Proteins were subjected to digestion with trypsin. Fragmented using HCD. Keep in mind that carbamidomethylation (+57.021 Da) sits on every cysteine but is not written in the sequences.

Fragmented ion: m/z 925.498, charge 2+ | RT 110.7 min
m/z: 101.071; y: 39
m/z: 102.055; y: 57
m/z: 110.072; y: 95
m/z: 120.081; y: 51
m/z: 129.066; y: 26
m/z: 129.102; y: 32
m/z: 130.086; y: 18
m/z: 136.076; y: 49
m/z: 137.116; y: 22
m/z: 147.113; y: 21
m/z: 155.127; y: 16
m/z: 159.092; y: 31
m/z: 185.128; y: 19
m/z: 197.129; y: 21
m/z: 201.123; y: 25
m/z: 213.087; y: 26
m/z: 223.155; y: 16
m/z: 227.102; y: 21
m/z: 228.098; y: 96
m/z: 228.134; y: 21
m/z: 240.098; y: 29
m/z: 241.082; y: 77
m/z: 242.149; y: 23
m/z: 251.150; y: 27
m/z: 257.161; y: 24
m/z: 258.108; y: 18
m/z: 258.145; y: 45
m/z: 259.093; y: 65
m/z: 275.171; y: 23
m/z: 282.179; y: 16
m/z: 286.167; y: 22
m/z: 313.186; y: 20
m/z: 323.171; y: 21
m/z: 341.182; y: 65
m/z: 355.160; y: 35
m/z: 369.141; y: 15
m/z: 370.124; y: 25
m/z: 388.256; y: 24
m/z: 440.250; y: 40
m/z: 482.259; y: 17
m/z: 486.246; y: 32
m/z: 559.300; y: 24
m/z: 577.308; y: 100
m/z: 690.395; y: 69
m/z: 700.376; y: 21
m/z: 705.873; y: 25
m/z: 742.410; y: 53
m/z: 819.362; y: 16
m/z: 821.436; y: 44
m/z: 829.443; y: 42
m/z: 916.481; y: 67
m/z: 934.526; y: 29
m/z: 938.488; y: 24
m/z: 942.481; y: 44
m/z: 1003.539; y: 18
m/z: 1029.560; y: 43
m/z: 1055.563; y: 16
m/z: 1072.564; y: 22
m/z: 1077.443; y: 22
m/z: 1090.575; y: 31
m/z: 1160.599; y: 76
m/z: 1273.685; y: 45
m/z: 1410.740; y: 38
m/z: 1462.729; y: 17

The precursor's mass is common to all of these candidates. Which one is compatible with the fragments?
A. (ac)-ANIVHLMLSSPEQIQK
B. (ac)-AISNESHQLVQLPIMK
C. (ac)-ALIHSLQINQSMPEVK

Final answer: A, (ac)-ANIVHLMLSSPEQIQK.

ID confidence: confident, 99%
Labelled peaks: 577.308 b5 | 228.098 b2 | 110.072 Imm-H | 1160.599 y10 | 690.395 b6 | 916.481 y8 | 341.182 b3 | 102.055 Imm-E | 742.410 y6 | 258.145 y2-NH3 | 1273.685 y11 | 821.436 b7 | 1029.560 y9 | 829.443 y7 | 440.250 b4 | 101.071 Imm-Q | 1410.740 y12 | 355.160 internal PEQ | 129.102 y1-H2O | 1090.575 b10-H2O | 240.098 internal EQ-H2O | 934.526 b8 | 251.150 internal HL | 201.123 internal LS | 705.873 y12(2+) | 559.300 b5-H2O | 257.161 y2-H2O | 388.256 y3 | 275.171 y2 | 242.149 internal QI | 227.102 internal PE | 323.171 b3-H2O | 147.113 y1 | 228.134 internal NI | 313.186 a3 | 130.086 y1-NH3 | 1003.539 b9-H2O | 258.108 internal EQ | 1462.729 b13 | 223.155 internal HL-CO